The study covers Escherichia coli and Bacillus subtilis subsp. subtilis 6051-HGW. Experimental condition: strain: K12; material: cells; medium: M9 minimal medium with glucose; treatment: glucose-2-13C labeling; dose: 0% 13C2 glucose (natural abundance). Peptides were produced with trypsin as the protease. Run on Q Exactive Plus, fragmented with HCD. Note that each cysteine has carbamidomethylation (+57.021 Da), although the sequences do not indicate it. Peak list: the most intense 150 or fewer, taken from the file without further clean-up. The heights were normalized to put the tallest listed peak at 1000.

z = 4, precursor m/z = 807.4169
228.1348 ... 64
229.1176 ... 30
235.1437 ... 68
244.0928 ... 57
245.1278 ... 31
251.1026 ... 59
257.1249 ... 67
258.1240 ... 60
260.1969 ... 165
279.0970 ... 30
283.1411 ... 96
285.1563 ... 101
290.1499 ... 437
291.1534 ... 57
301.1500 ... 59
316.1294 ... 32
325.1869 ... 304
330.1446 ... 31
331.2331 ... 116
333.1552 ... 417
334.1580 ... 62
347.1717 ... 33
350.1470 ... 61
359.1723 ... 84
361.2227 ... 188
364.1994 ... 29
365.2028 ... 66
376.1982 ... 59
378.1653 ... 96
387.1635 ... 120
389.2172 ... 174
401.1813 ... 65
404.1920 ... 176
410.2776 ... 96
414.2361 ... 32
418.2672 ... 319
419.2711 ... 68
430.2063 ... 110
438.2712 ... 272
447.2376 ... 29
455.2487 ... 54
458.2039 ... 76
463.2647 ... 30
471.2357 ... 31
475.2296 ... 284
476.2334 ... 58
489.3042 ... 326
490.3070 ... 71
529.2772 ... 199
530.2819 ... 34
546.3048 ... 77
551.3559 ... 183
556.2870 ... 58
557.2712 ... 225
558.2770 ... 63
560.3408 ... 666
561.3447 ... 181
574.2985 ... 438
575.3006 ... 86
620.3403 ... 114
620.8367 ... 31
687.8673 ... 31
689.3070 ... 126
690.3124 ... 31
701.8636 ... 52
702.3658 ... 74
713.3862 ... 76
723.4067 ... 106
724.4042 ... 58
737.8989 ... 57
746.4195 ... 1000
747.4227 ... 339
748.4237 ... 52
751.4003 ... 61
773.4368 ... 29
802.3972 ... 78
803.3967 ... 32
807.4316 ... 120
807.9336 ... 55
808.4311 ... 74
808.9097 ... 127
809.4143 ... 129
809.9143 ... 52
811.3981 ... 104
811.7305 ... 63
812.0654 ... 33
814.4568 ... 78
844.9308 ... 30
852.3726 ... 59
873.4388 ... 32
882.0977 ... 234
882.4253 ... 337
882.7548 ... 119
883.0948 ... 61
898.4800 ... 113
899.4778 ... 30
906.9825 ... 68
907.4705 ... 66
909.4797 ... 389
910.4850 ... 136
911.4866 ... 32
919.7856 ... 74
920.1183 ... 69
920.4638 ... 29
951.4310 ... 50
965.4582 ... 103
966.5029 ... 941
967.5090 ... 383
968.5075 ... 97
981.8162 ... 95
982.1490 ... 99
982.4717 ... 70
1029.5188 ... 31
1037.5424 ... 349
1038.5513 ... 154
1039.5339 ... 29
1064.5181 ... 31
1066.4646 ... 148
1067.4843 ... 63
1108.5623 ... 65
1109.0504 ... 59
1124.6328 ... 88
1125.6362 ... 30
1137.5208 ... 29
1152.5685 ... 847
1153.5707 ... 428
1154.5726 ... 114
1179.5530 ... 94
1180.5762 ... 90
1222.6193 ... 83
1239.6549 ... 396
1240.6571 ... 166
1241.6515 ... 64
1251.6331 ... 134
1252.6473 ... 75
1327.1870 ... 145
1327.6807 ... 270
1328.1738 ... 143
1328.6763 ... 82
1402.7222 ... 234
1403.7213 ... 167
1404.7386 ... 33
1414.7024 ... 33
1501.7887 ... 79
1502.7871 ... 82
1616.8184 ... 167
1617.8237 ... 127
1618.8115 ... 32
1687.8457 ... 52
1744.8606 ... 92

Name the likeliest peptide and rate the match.
GQFAAVPLNILGDKTTADYVDAGYWAASAIK (prob. 99%)

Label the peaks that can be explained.
228.1348 internal-LN, 244.0928 internal-DAG, 251.1026 internal-DY-CO, 258.1240 internal-WA, 260.1969 y2+, 279.0970 internal-DY, 290.1499 internal-FAA, 291.1534 internal-FAA 13C, 301.1500 internal-GDK, 316.1294 b3-NH3+, 325.1869 internal-PLN, 331.2331 y3+, 333.1552 b3+, 334.1580 b3+ 13C, 347.1717 internal-QFA, 350.1470 internal-YW, 365.2028 y7-NH3++, 376.1982 a4+, 378.1653 internal-DYV, 387.1635 b4-NH3+, 389.2172 internal-FAAV, 404.1920 b4+, 414.2361 internal-LGDK, 418.2672 y4+, 419.2711 y4+ 13C, 438.2712 internal-PLNI, 447.2376 a5+, 455.2487 y8++, 458.2039 b5-NH3+, 475.2296 b5+, 476.2334 b5+ 13C, 489.3042 y5+, 490.3070 y5+ 13C, 546.3048 a6+, 551.3559 internal-PLNIL, 556.2870 b6-H2O+, 557.2712 b6-NH3+, 558.2770 b6-NH3+ 13C, 560.3408 y6+, 561.3447 y6+ 13C, 574.2985 b6+, 575.3006 b6+ 13C, 746.4195 y7+, 747.4227 y7+ 13C, 748.4237 y7+ 13C2, 898.4800 b9+, 899.4778 b9+ 13C, 906.9825 b18++, 909.4797 y8+, 910.4850 y8+ 13C, 911.4866 y8+ 13C2, 966.5029 y9+, 967.5090 y9+ 13C, 968.5075 y9+ 13C2, 1029.5188 b20-NH3++, 1037.5424 y10+, 1038.5513 y10+ 13C, 1124.6328 b11+, 1125.6362 b11+ 13C, 1152.5685 y11+, 1153.5707 y11+ 13C, 1154.5726 y11+ 13C2, 1251.6331 y12+, 1252.6473 y12+ 13C, 1327.1870 y25++, 1327.6807 y25++ 13C, 1328.1738 y25++ 13C2, 1328.6763 y25++ 13C3, 1414.7024 y13+

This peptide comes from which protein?
Phosphoserine aminotransferase (serC, Q8XEA7, Escherichia coli), residues 78 to 108.